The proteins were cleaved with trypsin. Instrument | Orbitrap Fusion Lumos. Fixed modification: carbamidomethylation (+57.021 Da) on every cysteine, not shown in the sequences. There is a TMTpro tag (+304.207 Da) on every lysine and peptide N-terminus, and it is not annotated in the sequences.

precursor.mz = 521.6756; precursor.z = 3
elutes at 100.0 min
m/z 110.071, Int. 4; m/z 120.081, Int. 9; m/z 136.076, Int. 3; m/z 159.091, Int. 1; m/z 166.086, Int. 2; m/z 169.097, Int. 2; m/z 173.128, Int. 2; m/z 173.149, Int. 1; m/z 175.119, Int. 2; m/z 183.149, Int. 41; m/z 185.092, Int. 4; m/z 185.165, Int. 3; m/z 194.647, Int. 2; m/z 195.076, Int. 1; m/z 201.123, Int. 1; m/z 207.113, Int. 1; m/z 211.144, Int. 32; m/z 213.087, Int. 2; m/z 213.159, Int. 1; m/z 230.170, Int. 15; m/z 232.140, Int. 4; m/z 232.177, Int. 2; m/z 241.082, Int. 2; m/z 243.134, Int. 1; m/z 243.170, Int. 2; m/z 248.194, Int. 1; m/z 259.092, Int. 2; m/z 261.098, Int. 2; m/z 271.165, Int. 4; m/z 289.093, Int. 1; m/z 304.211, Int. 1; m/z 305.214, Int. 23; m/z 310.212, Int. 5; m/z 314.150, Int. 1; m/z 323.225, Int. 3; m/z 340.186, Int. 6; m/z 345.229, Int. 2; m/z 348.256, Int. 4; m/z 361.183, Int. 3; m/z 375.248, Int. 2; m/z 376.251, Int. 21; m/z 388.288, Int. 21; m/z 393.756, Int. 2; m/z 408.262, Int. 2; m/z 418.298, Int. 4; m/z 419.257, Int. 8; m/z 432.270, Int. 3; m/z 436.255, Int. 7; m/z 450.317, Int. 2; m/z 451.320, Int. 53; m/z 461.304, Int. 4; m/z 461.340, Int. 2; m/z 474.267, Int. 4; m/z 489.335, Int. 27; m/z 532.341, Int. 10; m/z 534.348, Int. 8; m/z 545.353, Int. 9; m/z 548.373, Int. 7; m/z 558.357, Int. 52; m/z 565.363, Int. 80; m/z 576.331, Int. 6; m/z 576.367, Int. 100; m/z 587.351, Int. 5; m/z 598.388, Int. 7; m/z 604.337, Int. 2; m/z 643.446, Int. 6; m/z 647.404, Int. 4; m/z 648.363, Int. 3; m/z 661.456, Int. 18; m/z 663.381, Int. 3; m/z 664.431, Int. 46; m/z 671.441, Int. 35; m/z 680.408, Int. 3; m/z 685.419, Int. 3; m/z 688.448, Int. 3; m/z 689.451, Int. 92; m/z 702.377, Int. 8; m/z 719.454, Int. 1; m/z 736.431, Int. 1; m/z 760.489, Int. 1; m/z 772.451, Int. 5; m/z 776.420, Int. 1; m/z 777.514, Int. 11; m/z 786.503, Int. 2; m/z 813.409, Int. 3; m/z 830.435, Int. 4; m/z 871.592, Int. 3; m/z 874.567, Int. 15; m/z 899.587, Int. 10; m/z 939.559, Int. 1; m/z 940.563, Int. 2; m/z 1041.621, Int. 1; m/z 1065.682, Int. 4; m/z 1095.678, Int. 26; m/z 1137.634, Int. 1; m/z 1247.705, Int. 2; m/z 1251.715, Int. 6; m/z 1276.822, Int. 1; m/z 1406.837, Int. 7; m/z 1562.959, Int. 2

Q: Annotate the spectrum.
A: y1 +K 451.32, y2 +N 565.36, y3 +V 664.43, y4 +L 777.51, y5 +P 874.57, b1 +A 376.25, b2 +L 489.34, b3 +S 576.37, b4 +I 689.45, b5 +P 786.50, b6 +L 899.59, y3-NH3 647.40, y4-NH3 760.49, b3-H2O 558.36, b4-H2O 671.44, b8-NH3 1095.68, a1 348.26, a2 461.34, a3 548.37, a4 661.46, a6 871.59, int LS-CO 173.13, int IP-CO 183.15, int LV-CO 185.17, int LS 201.12, int IP 211.14, int LV 213.16, int PLV 310.21, tag ion 305.21

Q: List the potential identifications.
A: ALSIPLVNK (confident, 99%)

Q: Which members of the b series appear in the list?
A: b1, b2, b3, b4, b5 and b6.

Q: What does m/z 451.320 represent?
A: Peak at m/z 451.320, assigned y1: the last residue (K), charge 1+.